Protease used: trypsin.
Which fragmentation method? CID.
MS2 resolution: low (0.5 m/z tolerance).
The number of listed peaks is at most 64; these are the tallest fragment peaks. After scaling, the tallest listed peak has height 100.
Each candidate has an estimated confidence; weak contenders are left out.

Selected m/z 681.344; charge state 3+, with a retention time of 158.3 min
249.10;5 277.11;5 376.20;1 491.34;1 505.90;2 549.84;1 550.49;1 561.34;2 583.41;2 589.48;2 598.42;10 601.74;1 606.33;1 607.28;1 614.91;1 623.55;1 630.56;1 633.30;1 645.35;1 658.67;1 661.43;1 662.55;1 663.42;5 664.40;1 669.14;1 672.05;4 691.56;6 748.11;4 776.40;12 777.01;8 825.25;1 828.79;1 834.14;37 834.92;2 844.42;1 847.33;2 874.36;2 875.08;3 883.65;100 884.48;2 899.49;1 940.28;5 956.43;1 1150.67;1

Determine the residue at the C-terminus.
R, that is, arginine.

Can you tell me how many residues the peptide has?
It contains 17 residues.

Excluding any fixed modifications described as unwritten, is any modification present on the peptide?
No modifications to list.

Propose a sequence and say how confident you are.
YLVDGLWGQGPFYEKNR [confident]

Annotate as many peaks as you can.
249.10 = a2 | 277.11 = b2 | 505.90 = y8^2 | 598.42 = y10^2 | 691.56 = y11^2 | 748.11 = y12^2 | 776.40 = y13^2 | 834.14 = y14^2 | 883.65 = y15^2 | 940.28 = y16^2